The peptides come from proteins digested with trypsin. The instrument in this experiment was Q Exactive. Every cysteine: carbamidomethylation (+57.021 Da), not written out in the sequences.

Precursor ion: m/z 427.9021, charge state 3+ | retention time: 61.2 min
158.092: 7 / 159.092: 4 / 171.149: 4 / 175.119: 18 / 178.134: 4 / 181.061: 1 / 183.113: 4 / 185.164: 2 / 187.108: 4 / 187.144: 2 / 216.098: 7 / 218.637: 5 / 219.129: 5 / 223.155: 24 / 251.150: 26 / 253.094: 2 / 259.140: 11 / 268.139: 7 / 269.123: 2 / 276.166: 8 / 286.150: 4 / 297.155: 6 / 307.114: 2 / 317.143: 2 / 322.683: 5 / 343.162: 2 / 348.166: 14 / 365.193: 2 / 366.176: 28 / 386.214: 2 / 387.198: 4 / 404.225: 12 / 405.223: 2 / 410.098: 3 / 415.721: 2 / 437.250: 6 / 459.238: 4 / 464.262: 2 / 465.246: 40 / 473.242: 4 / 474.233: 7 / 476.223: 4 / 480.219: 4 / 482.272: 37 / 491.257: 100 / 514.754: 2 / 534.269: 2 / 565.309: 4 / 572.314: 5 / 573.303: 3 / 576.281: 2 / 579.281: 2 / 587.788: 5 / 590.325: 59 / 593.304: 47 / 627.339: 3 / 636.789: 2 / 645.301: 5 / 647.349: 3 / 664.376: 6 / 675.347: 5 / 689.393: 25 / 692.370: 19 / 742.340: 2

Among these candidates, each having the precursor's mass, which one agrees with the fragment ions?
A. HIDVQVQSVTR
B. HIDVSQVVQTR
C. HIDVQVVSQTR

Option C. Number of matched b and y ions: 10 for A, 6 for B and 12 for C.

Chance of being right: 99%
Peak labels: 491.257 = y4; 590.325 = y5; 593.304 = b5; 465.246 = b4; 366.176 = b3; 251.150 = b2; 689.393 = y6; 223.155 = a2; 692.370 = b6; 175.119 = y1; 348.166 = b3-H2O; 404.225 = y3; 259.140 = y2-NH3; 276.166 = y2; 216.098 = internal SQ; 474.233 = y4-NH3; 158.092 = y1-NH3; 437.250 = a4; 664.376 = a6; 297.155 = b5++; 675.347 = b6-NH3; 572.314 = y5-H2O; 565.309 = a5; 387.198 = y3-NH3; 187.108 = internal VS; 473.242 = y4-H2O; 573.303 = y5-NH3; 576.281 = b5-NH3; 386.214 = y3-H2O; 317.143 = internal SQT; 343.162 = internal DVQ